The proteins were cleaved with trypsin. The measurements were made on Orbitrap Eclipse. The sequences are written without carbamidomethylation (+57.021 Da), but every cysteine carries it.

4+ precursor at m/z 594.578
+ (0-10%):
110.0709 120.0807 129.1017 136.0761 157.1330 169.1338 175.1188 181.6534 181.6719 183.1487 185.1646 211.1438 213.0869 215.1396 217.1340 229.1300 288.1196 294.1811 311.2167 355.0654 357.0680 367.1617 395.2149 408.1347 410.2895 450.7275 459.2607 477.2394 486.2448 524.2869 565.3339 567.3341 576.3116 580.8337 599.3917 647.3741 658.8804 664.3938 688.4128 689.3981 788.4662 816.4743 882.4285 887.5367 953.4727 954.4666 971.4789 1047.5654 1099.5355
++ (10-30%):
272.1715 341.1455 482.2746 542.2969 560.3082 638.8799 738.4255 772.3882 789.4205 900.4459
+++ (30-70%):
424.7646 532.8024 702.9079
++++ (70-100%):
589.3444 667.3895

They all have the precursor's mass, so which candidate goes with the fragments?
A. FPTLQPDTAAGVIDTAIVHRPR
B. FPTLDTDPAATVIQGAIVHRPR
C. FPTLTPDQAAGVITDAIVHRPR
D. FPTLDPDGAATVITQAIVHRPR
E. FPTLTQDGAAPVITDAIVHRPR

The peptide is FPTLTPDQAAGVITDAIVHRPR (C). Totals of matched b and y ions: 15 for A, 6 for B, 18 for C, 6 for D and 12 for E.

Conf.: confident, 98%
Identified fragments:
110.0709,imm(H)
120.0807,imm(F)
175.1188,y1
213.0869,PD internal
215.1396,TL internal
217.1340,a2
272.1715,y2
288.1196,TDA internal
341.1455,PDQ internal
424.7646,y7^2
459.2607,b4
482.2746,y8^2
524.2869,y9-NH3^2
532.8024,y9^2
542.2969,b5-H2O
560.3082,b5
565.3339,y4
580.8337,y10-NH3^2
589.3444,y10^2
638.8799,y11^2
647.3741,y5-NH3
658.8804,y12-NH3^2
664.3938,y5
667.3895,y12^2
702.9079,y13^2
738.4255,y14^2
772.3882,b7
882.4285,b8-H2O
900.4459,b8
953.4727,b9-H2O
971.4789,b9
1047.5654,y9-NH3
1099.5355,b11